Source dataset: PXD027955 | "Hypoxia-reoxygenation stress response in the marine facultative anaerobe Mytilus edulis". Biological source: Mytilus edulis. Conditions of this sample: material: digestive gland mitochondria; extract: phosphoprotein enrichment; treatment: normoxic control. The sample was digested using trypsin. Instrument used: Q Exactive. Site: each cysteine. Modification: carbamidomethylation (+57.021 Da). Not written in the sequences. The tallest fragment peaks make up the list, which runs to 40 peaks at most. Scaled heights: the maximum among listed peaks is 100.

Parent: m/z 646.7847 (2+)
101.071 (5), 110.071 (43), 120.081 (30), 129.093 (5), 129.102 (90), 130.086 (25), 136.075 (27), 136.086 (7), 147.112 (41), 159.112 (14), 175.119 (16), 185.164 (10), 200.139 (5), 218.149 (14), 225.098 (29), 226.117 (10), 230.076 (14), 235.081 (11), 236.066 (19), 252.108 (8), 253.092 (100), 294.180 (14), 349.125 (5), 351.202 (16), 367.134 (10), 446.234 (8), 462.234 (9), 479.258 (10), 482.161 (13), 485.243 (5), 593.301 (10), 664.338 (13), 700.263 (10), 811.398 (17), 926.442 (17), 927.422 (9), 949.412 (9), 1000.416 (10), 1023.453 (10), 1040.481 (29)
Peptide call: DHNDFANQGFK - near certain, 99%
Theoretical neutral mass: 1291.5582 Da
Bond coverage: 9 of 10
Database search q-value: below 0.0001
Order taken from the database: D1-H2
What each peak is:
101.071,immonium Q
110.071,immonium H
120.081,immonium F
129.102,y1-H2O+
130.086,y1-NH3+
147.112,y1+
225.098,a2+
230.076,int. ND
235.081,b2-H2O+
252.108,int. HN
253.092,b2+
294.180,y2+
349.125,b3-H2O+
351.202,y3+
367.134,b3+
462.234,y4-NH3+
479.258,y4+
482.161,b4+
593.301,y5+
664.338,y6+
700.263,b6+
811.398,y7+
926.442,y8+
1023.453,y9-NH3+
1040.481,y9+